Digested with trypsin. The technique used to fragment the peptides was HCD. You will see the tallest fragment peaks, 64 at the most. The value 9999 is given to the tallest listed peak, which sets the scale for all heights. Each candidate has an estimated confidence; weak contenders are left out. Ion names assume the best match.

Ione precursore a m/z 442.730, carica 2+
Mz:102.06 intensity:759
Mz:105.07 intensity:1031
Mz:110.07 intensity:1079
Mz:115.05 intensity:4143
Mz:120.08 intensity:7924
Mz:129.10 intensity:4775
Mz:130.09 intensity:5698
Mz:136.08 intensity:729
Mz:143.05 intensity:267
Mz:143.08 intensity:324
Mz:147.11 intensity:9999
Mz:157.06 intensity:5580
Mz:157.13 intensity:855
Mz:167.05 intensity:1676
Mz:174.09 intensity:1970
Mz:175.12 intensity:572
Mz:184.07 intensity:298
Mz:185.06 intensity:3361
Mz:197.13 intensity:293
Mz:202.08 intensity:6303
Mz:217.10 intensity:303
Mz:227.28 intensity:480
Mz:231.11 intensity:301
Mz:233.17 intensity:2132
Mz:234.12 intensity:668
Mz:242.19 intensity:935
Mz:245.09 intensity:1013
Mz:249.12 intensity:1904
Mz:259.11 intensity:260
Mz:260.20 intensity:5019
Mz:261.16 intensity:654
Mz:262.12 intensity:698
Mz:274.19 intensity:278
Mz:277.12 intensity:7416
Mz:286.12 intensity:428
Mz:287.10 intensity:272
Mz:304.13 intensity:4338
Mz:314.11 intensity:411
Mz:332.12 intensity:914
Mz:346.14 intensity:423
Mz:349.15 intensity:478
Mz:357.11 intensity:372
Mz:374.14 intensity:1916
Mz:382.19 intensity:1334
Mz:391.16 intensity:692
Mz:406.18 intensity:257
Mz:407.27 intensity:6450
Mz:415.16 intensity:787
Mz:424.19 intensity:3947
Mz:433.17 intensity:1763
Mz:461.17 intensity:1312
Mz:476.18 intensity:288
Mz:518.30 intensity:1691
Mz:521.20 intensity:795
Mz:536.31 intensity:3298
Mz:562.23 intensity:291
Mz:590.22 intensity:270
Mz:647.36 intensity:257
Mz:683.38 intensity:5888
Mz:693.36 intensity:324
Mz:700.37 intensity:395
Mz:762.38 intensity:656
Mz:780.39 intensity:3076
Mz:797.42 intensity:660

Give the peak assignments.
imm(E) at 102.06, imm(F) at 120.08, y(1)-H2O at 129.10, y(1)-NH3 at 130.09, y(1) at 147.11, a(2) at 174.09, b(2)-H2O at 184.07, b(2)-NH3 at 185.06, b(2) at 202.08, FL-CO internal at 233.17, NF-CO internal at 234.12, y(2)-H2O at 242.19, FE-CO internal at 249.12, FE-H2O internal at 259.11, y(2) at 260.20, FL internal at 261.16, NF internal at 262.12, FE internal at 277.12, b(3)-NH3 at 332.12, b(3) at 349.15, NFE internal at 391.16, FEF-H2O internal at 406.18, y(3) at 407.27, FEF internal at 424.19, b(4)-NH3 at 461.17, y(4)-H2O at 518.30, y(4) at 536.31, y(5) at 683.38, y(6)-NH3 at 780.39, y(6) at 797.42

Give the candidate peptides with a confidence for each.
SNFEFLK
Match probability: 99%